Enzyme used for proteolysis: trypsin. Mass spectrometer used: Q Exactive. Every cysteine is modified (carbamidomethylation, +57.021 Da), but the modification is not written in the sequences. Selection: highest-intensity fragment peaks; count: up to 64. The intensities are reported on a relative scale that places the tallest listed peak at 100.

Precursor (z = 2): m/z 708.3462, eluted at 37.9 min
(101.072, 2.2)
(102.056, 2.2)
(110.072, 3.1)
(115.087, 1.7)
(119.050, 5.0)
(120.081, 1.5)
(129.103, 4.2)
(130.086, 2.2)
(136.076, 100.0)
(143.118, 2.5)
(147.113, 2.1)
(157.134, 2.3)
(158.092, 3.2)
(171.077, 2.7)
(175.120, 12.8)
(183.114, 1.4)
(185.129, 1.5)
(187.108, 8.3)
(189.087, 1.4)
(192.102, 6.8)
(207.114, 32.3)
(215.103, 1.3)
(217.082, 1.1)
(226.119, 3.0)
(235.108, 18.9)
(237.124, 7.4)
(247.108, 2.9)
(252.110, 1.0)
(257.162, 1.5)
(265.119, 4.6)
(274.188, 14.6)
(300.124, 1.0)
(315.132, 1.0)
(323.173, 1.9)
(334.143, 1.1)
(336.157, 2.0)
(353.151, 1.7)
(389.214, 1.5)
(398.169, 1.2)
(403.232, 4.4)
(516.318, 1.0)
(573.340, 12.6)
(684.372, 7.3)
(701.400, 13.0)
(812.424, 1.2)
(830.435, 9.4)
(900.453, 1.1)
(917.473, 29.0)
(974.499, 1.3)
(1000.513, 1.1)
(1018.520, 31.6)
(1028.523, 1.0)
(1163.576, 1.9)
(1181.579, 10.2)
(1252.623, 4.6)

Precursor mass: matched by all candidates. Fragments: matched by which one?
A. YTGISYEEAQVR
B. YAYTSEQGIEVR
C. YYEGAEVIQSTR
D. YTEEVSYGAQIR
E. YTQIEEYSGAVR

Result: B, YAYTSEQGIEVR.

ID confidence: near certain
Peak labels: 101.072 imm. Q, 102.056 imm. E, 136.076 imm. Y, 158.092 y(1)-NH3+, 171.077 int(TS-H2O), 175.120 y(1)+, 189.087 int(TS), 207.114 a(2)+, 217.082 int(SE), 235.108 b(2)+, 237.124 int(YT-CO), 247.108 int(YT-H2O), 257.162 y(2)-NH3+, 265.119 int(YT), 274.188 y(2)+, 315.132 int(EQG), 336.157 int(AYT), 398.169 b(3)+, 403.232 y(3)+, 516.318 y(4)+, 573.340 y(5)+, 684.372 y(6)-NH3+, 701.400 y(6)+, 812.424 y(7)-H2O+, 830.435 y(7)+, 900.453 y(8)-NH3+, 917.473 y(8)+, 1000.513 y(9)-H2O+, 1018.520 y(9)+, 1163.576 y(10)-H2O+, 1181.579 y(10)+, 1252.623 y(11)+